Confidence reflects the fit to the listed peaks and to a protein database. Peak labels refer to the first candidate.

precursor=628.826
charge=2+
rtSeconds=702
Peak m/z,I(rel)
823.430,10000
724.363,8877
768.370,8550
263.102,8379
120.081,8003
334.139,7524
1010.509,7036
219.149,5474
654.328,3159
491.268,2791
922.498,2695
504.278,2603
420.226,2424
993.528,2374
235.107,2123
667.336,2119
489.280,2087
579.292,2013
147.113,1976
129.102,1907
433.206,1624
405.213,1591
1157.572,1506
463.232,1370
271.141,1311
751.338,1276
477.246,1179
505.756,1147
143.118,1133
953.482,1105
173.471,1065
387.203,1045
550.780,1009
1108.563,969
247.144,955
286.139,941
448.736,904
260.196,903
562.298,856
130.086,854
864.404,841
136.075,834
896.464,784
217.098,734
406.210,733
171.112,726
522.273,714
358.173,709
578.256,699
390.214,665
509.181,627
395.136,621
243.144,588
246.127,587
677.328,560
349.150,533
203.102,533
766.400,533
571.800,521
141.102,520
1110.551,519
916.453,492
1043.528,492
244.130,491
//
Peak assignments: 120.081: imm. F; 129.102: y1-H2O; 130.086: y1-NH3; 136.075: imm. Y; 147.113: y1; 219.149: a2; 235.107: internal-YA; 247.144: b2; 260.196: y2; 349.150: internal-NYA; 390.214: internal-FK[GG]; 395.136: internal-YAC[Carbamidomethyl]; 420.226: y3; 489.280: b3; 491.268: y4; 505.756: y7^2; 509.181: internal-NYAC[Carbamidomethyl]; 579.292: y8^2; 654.328: y5; 751.338: y6-NH3; 768.370: y6; 1010.509: y7; 1110.551: b8; 1157.572: y8
Potential peptides:
- VFK[GG]NYAC[Carbamidomethyl]IK 99%
Cleavages seen: 8 of 8
Organism: Mus musculus
Observed mass: 1255.637 Da

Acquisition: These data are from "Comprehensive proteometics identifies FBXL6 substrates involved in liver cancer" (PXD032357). Sample: Mus musculus. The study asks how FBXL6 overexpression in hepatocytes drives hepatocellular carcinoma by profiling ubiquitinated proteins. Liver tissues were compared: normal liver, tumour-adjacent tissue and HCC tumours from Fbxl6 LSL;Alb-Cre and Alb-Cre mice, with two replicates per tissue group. Experimental condition: material: liver tissue; health: tumour-adjacent tissue. Proteins were digested with trypsin. Setup: Orbitrap Fusion, HCD.